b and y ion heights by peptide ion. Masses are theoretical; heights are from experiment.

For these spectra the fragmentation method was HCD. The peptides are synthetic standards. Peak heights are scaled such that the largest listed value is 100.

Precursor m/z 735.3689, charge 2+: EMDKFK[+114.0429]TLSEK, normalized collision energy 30
147.113(62) <y1>,
276.155(31) <y2>,
363.187(82) <y3>,
476.271(22) <y4>,
547.814(47) <y8++>,
577.319(56) <y5>,
605.327(56) <y9++>,
670.848(41) <y10++>,
819.457(52) <y6>,
893.419(12) <b6>,
966.525(100) <y7>,
1094.620(17) <y8>,
1107.550(16) <b8>,
1209.647(39) <y9>

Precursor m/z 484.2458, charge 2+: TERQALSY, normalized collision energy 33
182.081(100) <y1>,
231.098(3) <b2>,
258.132(3) <b4++>,
269.113(65) <y2>,
293.651(6) <b5++>,
387.199(11) <b3>,
393.709(5) <b7++>,
515.257(9) <b4>,
586.294(57) <b5>,
699.378(70) <b6>,
737.394(6) <y6>,
786.410(28) <b7>,
866.437(2) <y7>

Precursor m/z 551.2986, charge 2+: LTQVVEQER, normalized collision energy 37
175.119(26) <y1>,
215.139(12) <b2>,
304.162(7) <y2>,
330.669(1) <y5++>,
343.198(8) <b3>,
432.220(29) <y3>,
442.266(4) <b4>,
561.263(48) <y4>,
660.331(100) <y5>,
759.400(86) <y6>,
887.458(43) <y7>,
988.506(13) <y8>

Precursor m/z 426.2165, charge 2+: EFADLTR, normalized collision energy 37
175.119(52) <y1>,
276.167(39) <y2>,
277.118(5) <b2>,
389.251(100) <y3>,
504.278(75) <y4>,
575.315(82) <y5>,
722.383(7) <y6>

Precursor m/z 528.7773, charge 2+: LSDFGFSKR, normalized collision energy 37
175.119(39) <y1>,
201.123(19) <b2>,
269.161(3) <y4++>,
297.672(9) <y5++>,
303.214(6) <y2>,
316.150(18) <b3>,
371.206(35) <y6++>,
390.246(21) <y3>,
428.719(11) <y7++>,
472.235(20) <y8++>,
537.314(21) <y4>,
594.336(100) <y5>,
741.404(75) <y6>,
856.431(50) <y7>,
943.463(53) <y8>

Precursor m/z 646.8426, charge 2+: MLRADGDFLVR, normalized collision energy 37
175.119(92) <y1>,
245.132(14) <b2>,
274.187(8) <y2>,
380.176(4) <b7++>,
387.271(3) <y3>,
401.233(16) <b3>,
453.711(1) <b8++>,
472.270(4) <b4>,
510.253(1) <b9++>,
524.780(9) <y9++>,
534.340(86) <y4>,
581.322(7) <y10++>,
587.297(41) <b5>,
644.318(1) <b6>,
649.367(2) <y5>,
706.388(49) <y6>,
759.345(100) <b7>,
821.415(21) <y7>,
892.452(44) <y8>,
906.414(45) <b8>,
1019.498(34) <b9>,
1118.566(9) <b10>

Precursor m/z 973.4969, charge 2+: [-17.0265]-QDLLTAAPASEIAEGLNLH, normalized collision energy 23
156.077(2) <y1>,
269.161(2) <y2>,
340.150(2) <b3>,
383.204(11) <y3>,
453.234(13) <b4>,
496.288(1) <y4>,
498.261(3) <y9++>,
553.309(10) <y5>,
554.282(21) <b5>,
625.319(26) <b6>,
625.822(12) <y12++>,
661.341(6) <y13++>,
682.352(7) <y6>,
696.356(34) <b7>,
747.383(5) <y15++>,
753.389(10) <y7>,
803.925(2) <y16++>,
866.473(5) <y8>,
995.516(3) <y9>,
1082.548(5) <y10>,
1153.585(2) <y11>,
1193.605(2) <b12>,
1250.638(100) <y12>,
1321.675(23) <y13>,
1392.712(10) <y14>,
1493.759(4) <y15>

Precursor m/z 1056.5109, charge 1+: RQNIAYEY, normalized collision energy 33
285.167(27) <b2>,
399.210(23) <b3>,
512.294(18) <b4>,
583.331(18) <b5>,
746.394(25) <b6>,
875.437(100) <b7>

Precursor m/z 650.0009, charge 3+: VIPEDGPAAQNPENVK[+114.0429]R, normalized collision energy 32
175.119(10) <y1>,
213.160(13) <b2>,
417.257(10) <y2>,
428.735(45) <y6++>,
485.757(5) <y7++>,
516.325(8) <y3>,
630.368(33) <y4>,
669.350(6) <y11++>,
697.860(7) <y12++>,
755.374(4) <y13++>,
759.411(15) <y5>,
819.895(2) <y14++>,
856.464(100) <y6>,
868.422(46) <y15++>,
970.506(37) <y7>,
1098.565(15) <y8>,
1169.602(10) <y9>,
1240.639(3) <y10>,
1337.692(4) <y11>,
1394.714(4) <y12>,
1509.740(3) <y13>

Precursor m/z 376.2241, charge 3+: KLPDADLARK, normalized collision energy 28
147.113(2) <y1>,
187.629(1) <y3++>,
242.186(6) <b2>,
244.171(20) <y4++>,
301.685(4) <y5++>,
303.214(4) <y2>,
337.203(10) <y6++>,
374.251(39) <y3>,
394.717(5) <y7++>,
443.243(100) <y8++>,
454.266(12) <b4>,
487.335(32) <y4>,
499.785(12) <y9++>,
525.303(4) <b5>,
602.362(21) <y5>,
640.330(10) <b6>,
673.399(29) <y6>,
788.426(39) <y7>,
885.479(4) <y8>

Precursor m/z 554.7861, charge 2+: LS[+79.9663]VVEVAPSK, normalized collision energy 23
147.113(28) <y1>,
234.145(6) <y2>,
281.090(32) <b2>,
331.198(76) <y3>,
365.211(10) <y7++>,
380.158(10) <b3>,
402.235(66) <y4>,
479.227(22) <b4>,
501.303(42) <y5>,
608.269(17) <b5>,
630.346(100) <y6>,
729.414(93) <y7>,
778.375(7) <b7>,
828.483(48) <y8>,
995.481(28) <y9>

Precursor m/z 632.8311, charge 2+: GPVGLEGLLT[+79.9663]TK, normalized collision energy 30
147.113(14) <y1>,
155.081(96) <b2>,
248.160(20) <y2>,
254.150(42) <b3>,
311.171(22) <b4>,
424.255(13) <b5>,
429.174(16) <y3>,
553.298(24) <b6>,
712.364(39) <y6>,
841.407(23) <y7>,
954.491(13) <y8>,
1011.512(100) <y9>,
1110.581(13) <y10>